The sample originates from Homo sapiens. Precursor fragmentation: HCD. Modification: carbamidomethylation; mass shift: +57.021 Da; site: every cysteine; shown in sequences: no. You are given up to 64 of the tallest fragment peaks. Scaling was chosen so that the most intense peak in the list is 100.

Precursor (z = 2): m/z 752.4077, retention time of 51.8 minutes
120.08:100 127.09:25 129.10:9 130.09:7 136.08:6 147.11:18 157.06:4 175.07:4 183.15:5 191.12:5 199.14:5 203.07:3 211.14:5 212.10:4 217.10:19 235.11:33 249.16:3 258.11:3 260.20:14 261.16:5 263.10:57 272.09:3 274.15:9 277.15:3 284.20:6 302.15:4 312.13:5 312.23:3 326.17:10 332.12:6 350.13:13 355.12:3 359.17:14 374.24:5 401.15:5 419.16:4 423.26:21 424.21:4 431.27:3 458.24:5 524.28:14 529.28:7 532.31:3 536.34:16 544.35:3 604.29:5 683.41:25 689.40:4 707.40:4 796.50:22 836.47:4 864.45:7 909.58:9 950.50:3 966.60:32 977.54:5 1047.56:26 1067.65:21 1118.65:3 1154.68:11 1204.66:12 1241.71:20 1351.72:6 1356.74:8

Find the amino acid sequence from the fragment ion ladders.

The uncharged mass of the precursor at m/z 752.4077 (2+) is 1502.801 Da.

The y series goes from the C-terminus, and its starting value is water plus a proton (19.018):
y1 147.11: +128.09 = K
y2 260.20: +113.09 = L/I
y3 423.26: +163.06 = Y
y4 536.34: +113.08 = L/I
y5 683.41: +147.07 = F
y6 796.50: +113.09 = L/I
y7 909.58: +113.08 = L/I
y8 966.60: +57.02 = G
y9 1067.65: +101.05 = T
y10 1154.68: +87.03 = S
y11 1241.71: +87.03 = S
y12 1356.74: +115.03 = D
Difference between MH+ and the last y ion: 147.07 = F

b series, reading in from the N-terminus, initial value a proton (1.007):
b2 263.10: +262.09 = a gap, perhaps D + F, or M + M
b3 350.13: +87.03 = S

The sequence assigned to this spectrum is FDSSTGLLFLYLK, and its computed mass is 1502.802 Da. These steps cannot tell L from I.

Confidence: 0.99
Peaks accounted for: 147.11 is y1 | 260.20 is y2 | 423.26 is y3 | 536.34 is y4 | 683.41 is y5 | 796.50 is y6 | 909.58 is y7 | 966.60 is y8 | 1067.65 is y9 | 1154.68 is y10 | 1241.71 is y11 | 1356.74 is y12 | 263.10 is b2 | 350.13 is b3 | 129.10 is y1-H2O | 130.09 is y1-NH3 | 332.12 is b3-H2O | 419.16 is b4-H2O | 235.11 is a2 | 157.06 is SS-H2O internal | 175.07 is SS internal | 203.07 is DS internal | 249.16 is LY-CO internal | 261.16 is LF internal | 277.15 is LY internal | 284.20 is GLL internal | 374.24 is LLF internal | 431.27 is GLLF internal | 120.08 is F immonium | 136.08 is Y immonium